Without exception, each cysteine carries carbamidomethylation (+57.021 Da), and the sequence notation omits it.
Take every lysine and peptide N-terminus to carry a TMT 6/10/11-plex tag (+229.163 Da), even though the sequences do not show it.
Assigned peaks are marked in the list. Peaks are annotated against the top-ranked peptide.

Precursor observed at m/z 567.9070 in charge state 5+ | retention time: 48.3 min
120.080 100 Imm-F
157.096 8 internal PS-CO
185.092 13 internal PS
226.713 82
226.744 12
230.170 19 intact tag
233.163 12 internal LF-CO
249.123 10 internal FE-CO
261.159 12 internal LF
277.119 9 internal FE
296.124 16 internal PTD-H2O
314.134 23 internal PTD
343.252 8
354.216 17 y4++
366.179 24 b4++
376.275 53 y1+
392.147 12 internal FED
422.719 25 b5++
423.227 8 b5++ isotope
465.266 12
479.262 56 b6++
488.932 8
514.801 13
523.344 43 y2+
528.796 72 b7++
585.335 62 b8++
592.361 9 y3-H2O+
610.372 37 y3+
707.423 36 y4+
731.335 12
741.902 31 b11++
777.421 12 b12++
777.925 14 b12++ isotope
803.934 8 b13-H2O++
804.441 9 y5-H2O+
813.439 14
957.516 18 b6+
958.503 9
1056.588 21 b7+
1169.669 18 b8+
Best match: RDDDLLVLPTDAALFEDPSFK [near certain]
PTMs: only the fixed ones
Elemental formula: C123[13C]8H205N27[15N]2O40
Calculated mass: 2834.5108 Da
Precursor mass error: -4.3 ppm
Explained intensity: 83%
Cleavages seen: 11 of 20
Neutral mass: 2834.499 Da
Residues whose order the peaks leave open: R1-D4, P9-D11, A13-D17

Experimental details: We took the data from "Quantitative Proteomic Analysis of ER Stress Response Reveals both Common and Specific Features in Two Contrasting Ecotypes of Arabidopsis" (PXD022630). Taxonomy: Arabidopsis thaliana. The proteins had been digested by trypsin. Acquisition details: instrument Q Exactive, fragmentation HCD.